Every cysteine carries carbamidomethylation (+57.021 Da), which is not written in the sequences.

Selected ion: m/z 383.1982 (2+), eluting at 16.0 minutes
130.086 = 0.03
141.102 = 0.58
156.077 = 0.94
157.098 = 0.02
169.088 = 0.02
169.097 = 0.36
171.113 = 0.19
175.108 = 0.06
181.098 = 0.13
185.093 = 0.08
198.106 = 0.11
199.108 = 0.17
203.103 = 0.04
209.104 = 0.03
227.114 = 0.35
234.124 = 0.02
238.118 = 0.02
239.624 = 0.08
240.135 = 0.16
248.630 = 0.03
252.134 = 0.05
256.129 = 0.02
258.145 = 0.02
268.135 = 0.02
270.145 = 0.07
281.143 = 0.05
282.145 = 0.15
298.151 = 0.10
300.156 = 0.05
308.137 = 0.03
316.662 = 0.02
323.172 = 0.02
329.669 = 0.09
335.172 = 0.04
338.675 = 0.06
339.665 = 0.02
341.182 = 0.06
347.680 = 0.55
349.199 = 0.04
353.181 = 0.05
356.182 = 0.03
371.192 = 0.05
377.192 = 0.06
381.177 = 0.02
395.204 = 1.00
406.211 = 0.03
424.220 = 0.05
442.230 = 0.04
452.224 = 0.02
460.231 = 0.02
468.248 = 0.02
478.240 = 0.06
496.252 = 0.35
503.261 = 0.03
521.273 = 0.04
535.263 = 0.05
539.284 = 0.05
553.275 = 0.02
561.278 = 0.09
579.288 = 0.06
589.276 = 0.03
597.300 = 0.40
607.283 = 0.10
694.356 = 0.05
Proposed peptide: APTTPAAH (almost certain, 99%)
Formula: C33H52N10O11
Explained intensity: 87%
Bond coverage: 7 of 7
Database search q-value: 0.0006
Protein's organism: Trichoplusia ni
Termini: one end was not made by the enzyme
Order taken from the database: none
Identified fragments:
130.086 = 0.03 (?)
141.102 = 0.58 (a2)
156.077 = 0.94 (y1)
157.098 = 0.02 (?)
169.088 = 0.02 (?)
169.097 = 0.36 (b2)
171.113 = 0.19 (PT-CO internal)
175.108 = 0.06 (TT-CO internal)
181.098 = 0.13 (PT-H2O internal)
185.093 = 0.08 (TT-H2O internal)
198.106 = 0.11 (y4^2)
199.108 = 0.17 (PT internal)
203.103 = 0.04 (TT internal)
209.104 = 0.03 (y2-H2O)
227.114 = 0.35 (y2)
234.124 = 0.02 (?)
238.118 = 0.02 (?)
239.624 = 0.08 (y5-H2O^2)
240.135 = 0.16 (PAA internal)
248.630 = 0.03 (y5^2)
252.134 = 0.05 (b3-H2O)
256.129 = 0.02 (?)
258.145 = 0.02 (?)
268.135 = 0.02 (?)
270.145 = 0.07 (b3)
281.143 = 0.05 (?)
282.145 = 0.15 (PTT-H2O internal)
298.151 = 0.10 (y3)
300.156 = 0.05 (PTT internal)
308.137 = 0.03 (?)
316.662 = 0.02 (?)
323.172 = 0.02 (?)
329.669 = 0.09 (?)
335.172 = 0.04 (?)
338.675 = 0.06 (y7-H2O^2)
339.665 = 0.02 (?)
341.182 = 0.06 (TPAA internal)
347.680 = 0.55 (y7^2)
349.199 = 0.04 (?)
353.181 = 0.05 (b4-H2O)
356.182 = 0.03 (?)
371.192 = 0.05 (b4)
377.192 = 0.06 (y4-H2O)
381.177 = 0.02 (?)
395.204 = 1.00 (y4)
406.211 = 0.03 (?)
424.220 = 0.05 (?)
442.230 = 0.04 (?)
452.224 = 0.02 (?)
460.231 = 0.02 (?)
468.248 = 0.02 (b5)
478.240 = 0.06 (y5-H2O)
496.252 = 0.35 (y5)
503.261 = 0.03 (?)
521.273 = 0.04 (b6-H2O)
535.263 = 0.05 (?)
539.284 = 0.05 (b6)
553.275 = 0.02 (?)
561.278 = 0.09 (?)
579.288 = 0.06 (y6-H2O)
589.276 = 0.03 (?)
597.300 = 0.40 (y6)
607.283 = 0.10 (?)
694.356 = 0.05 (y7)

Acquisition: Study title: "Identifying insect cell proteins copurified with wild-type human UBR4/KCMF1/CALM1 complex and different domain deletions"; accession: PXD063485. The sample material stems from Trichoplusia ni. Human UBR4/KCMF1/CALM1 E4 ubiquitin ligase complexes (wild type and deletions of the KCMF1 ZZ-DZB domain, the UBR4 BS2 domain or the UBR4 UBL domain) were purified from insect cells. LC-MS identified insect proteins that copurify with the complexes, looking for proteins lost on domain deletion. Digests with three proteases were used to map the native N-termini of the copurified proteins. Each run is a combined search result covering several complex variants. The sample: strain: High Five cells; material: purified recombinant human UBR4/KCMF1/CALM1 complex with copurified insect proteins; extract: HisTrap affinity and size-exclusion purification. Proteins were digested with Asp-N. Instrument used: Orbitrap Exploris 480. Fragmentation used: HCD.